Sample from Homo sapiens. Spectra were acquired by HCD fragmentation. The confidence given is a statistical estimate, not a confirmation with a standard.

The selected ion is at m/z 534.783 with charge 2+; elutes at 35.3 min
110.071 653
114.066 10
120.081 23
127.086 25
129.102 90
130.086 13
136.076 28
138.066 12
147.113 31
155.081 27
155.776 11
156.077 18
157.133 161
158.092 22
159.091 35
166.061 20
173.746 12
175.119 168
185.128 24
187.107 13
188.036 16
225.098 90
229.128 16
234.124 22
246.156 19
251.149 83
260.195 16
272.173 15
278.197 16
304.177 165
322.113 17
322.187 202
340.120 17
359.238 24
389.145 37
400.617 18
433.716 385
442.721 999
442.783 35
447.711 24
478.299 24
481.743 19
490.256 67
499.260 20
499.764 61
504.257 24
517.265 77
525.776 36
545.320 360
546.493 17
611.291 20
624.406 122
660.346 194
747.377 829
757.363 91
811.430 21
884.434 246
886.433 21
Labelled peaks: y_1 = 175.119, y_2 = 246.156, y_3 = 359.238, y_4 = 545.320, y_5 = 660.346, y_6 = 747.377, y_7 = 884.434, y_7++ = 442.721, y_8++ = 499.260, b_2 = 185.128, b_3 = 322.187, y_1-NH3 = 158.092, y_2-NH3 = 229.128, y_7-H2O++ = 433.716, y_8-H2O++ = 490.256, b_3-H2O = 304.177, a_2 = 157.133, parent-H2O++ = 525.776, HS internal = 225.098, LH internal = 251.149, SDW internal = 389.145, imm H = 110.071, imm W = 159.091
Sequence: ALHSDWLAR [confident]
Mods: none | Monoisotopic mass: 1067.5512 Da | Bond coverage: 8 of 8 | Protein's organism: Homo sapiens | Observed mass: 1067.551 Da | Residues the ladder does not order: none